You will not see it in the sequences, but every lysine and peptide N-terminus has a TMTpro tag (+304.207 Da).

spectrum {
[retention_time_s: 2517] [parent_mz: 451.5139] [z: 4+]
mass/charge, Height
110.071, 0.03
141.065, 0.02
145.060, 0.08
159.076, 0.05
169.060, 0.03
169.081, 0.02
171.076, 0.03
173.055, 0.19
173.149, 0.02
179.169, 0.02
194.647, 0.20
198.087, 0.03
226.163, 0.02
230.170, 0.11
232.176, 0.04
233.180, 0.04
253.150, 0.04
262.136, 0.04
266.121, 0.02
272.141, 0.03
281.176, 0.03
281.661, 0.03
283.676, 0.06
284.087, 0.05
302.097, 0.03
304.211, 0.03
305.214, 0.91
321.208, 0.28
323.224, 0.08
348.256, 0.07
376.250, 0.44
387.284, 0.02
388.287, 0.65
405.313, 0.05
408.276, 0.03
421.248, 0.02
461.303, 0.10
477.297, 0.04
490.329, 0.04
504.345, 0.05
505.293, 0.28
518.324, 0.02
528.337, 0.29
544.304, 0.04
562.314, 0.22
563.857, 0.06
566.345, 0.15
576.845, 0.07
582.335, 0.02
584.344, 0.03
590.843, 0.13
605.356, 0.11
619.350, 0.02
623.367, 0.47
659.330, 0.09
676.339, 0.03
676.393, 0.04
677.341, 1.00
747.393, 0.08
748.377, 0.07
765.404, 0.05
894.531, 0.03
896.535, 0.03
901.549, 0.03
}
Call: AEGDAKGDK
ID confidence: 0.99
Close rivals: nothing close
Mods: only the fixed ones; Explained intensity: 67%; Backbone bonds with an ion: 8 of 8; Taxon: Homo sapiens; Order taken from the database: none
Fragment assignments: y1(2+) (226.163); y2 (566.345); y2(2+) (283.676); y3 (623.367); y4(2+) (528.337); y5(2+) (563.857); b1 (376.250); b2 (505.293); b3 (562.314); b4 (677.341); b5 (748.377); b6(2+) (590.843); b7(2+) (619.350); y3-H2O (605.356); b3-H2O (544.304); b4-H2O (659.330); b6-NH3(2+) (582.335); a1 (348.256); a2 (477.297); internal-GD-CO (145.060); internal-GD (173.055); internal-EGD-H2O (284.087); internal-EGD (302.097); internal-KG (490.329); internal-AK (504.345); internal-GDAK (676.393); tag ion (305.214)

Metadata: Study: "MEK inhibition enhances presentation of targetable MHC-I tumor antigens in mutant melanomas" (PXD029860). The sample originates from Homo sapiens. Recorded for this sample: strain: SK-MEL-2; material: melanoma cells. Proteolytic enzyme: trypsin. Spectra were recorded on Orbitrap Exploris 480 using HCD fragmentation.